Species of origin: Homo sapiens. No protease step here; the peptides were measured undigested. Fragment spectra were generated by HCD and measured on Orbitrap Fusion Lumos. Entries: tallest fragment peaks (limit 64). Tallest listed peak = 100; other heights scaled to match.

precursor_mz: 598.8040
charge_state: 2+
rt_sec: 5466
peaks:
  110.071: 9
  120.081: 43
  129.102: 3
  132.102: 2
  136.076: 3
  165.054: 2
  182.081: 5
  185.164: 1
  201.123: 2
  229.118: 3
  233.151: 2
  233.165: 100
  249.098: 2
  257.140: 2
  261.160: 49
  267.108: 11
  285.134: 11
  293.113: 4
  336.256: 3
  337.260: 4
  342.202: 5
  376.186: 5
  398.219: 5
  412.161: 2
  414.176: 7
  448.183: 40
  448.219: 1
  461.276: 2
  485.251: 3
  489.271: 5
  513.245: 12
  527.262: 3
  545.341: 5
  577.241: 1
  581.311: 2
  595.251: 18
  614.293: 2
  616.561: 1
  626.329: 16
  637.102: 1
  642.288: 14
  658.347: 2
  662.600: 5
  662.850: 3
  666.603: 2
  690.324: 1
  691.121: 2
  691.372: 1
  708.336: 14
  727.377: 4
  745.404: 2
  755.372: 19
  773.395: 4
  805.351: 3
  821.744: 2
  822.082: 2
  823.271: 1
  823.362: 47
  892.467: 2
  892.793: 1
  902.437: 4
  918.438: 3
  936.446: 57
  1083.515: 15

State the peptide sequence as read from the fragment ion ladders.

The 2+ precursor at m/z 598.8040 corresponds to a neutral mass of 1195.593 Da.

Start at 19.018 (water plus a proton) and follow the y series from the C-terminus:
y1 182.081: +163.063 = Y
y3 448.183: +266.102 = a gap consistent with E + H
y4 595.251: +147.068 = F
y5 708.336: +113.085 = L/I
y6 823.362: +115.026 = D
y7 936.446: +113.084 = L/I
y8 1083.515: +147.069 = F
Delta mass, final y ion to intact peptide (MH+): 113.09 = L/I

With a proton (1.007) as the starting point, the b ladder from the N-terminus reads:
b2 261.160: +260.153 = a gap consistent with F + L/I
b4 489.271: +228.111 = a gap consistent with D + L/I, or E + V, or M + P

Partial sequence: LFLDLF{266.102}Y. L is written for L/I.

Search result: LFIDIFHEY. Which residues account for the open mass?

- HE: calculated 266.102, observed 266.102
Its calculated mass is 1195.591 Da, and the precursor gives 1195.593.

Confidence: 99%
Annotation: 182.081: y1; 448.183: y3; 595.251: y4; 708.336: y5; 823.362: y6; 936.446: y7; 1083.515: y8; 261.160: b2; 489.271: b4; 293.113: y2-18; 577.241: y4-18; 690.324: y5-18; 805.351: y6-18; 918.438: y7-18; 233.165: a2; 461.276: a4; 201.123: int. ID-28; 229.118: int. ID; 249.098: int. HE-18; 257.140: int. FH-28; 267.108: int. HE; 285.134: int. FH; 342.202: int. IDI; 376.186: int. FID; 398.219: int. IFH; 414.176: int. FHE; 513.245: int. DIFH; 527.262: int. IFHE; 110.071: immonium H; 120.081: immonium F; 136.076: immonium Y